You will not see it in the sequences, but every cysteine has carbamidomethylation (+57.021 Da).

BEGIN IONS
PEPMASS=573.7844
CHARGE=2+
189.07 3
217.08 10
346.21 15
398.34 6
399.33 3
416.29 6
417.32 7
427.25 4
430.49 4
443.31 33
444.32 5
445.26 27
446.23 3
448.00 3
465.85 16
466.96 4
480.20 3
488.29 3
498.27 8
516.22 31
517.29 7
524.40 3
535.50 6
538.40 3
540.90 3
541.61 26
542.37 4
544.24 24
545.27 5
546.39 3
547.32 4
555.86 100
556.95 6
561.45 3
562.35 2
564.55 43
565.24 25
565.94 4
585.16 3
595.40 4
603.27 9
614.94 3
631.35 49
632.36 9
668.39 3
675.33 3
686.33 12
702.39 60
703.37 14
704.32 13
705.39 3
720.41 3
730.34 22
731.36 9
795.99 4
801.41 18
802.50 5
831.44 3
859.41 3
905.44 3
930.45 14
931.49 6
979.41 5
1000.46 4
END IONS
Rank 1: SEEVASTPQAK - very strong
Modified residues: none
Elemental formula: C47H79N13O20
Calculated monoisotopic mass: 1145.5564 Da
Precursor mass error: -1.9 ppm
Matched intensity: 60%
Bond coverage: 6 of 10
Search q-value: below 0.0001
Precursor neutral mass: 1145.554 Da
Residues the ladder does not order: S1-E2, E3-V4, P8-A10
Fragment annotation:
189.07 → a2
217.08 → b2
346.21 → y3 or b3
427.25 → b4-H2O
443.31 → y4
444.32 → y4 isotope
445.26 → b4
446.23 → b4 isotope
465.85 → y9(2+)
488.29 → a5
498.27 → b5-H2O
516.22 → b5
517.29 → b5 isotope
544.24 → y5
545.27 → y5 isotope
564.55 → precursor-H2O(2+)
585.16 → b6-H2O
603.27 → b6
631.35 → y6
632.36 → y6 isotope
686.33 → b7-H2O
702.39 → y7
703.37 → y7 isotope
704.32 → b7
705.39 → b7 isotope
801.41 → y8 or b8
930.45 → y9
931.49 → y9 isotope
1000.46 → b10

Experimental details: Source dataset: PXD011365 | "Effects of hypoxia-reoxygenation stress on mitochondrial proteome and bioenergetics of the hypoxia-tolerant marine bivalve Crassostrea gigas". The sample is from Magallana gigas. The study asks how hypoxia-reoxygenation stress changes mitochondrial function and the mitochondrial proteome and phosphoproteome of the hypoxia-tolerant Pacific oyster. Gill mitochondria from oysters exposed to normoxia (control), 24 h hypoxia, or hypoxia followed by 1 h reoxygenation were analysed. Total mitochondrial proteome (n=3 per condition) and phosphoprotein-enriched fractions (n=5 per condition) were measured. Recorded for this sample: material: gill mitochondria; extract: phosphoprotein-enriched mitochondrial proteins. The proteins were cleaved with trypsin. Expect fragment mass errors of up to 0.5 m/z.